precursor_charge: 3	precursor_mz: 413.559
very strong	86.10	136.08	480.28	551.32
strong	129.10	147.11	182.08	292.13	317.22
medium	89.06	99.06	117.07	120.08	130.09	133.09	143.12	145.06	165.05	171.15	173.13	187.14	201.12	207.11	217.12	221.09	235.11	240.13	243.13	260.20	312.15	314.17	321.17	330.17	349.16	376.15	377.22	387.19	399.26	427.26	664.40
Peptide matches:
* GSLESTLAYGLK - 99%
Formula: C55H91N13O19
Calculated mass: 1237.6554 Da
Intensity explained: 76%
Bond coverage: 8 of 11
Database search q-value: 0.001
Residues whose order the peaks leave open: G1-S2, L3-E4, S5-T6
Matched peaks: 86.10: immonium L/I | 117.07: a2 | 129.10: y1-18 | 130.09: y1-17 | 136.08: immonium Y | 145.06: b2 | 147.11: y1 | 173.13: int(SL-28) | 201.12: int(SL) | 207.11: int(AY-28) | 221.09: int(YG) | 235.11: int(AY) | 240.13: b3-18 | 243.13: int(LE) | 260.20: y2 | 292.13: int(AYG) | 312.15: int(SLE-18) | 317.22: y3 | 330.17: int(SLE) | 387.19: b4 | 480.28: y4 | 551.32: y5 | 664.40: y6

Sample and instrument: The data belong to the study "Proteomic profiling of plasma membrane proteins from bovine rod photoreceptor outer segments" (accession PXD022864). Species in the dataset: Bos taurus and Mus musculus. Proteomic profiling of photoreceptor outer segment plasma membrane proteins using label-free quantitation. These runs are mouse retina serial sections (protein distribution across retinal layers) and mouse rod outer segment absolute quantification runs. Sample details: material: retina serial section; section number: 2. enzyme=trypsin. The mass spectrometer used was Q Exactive HF, with HCD as the fragmentation method.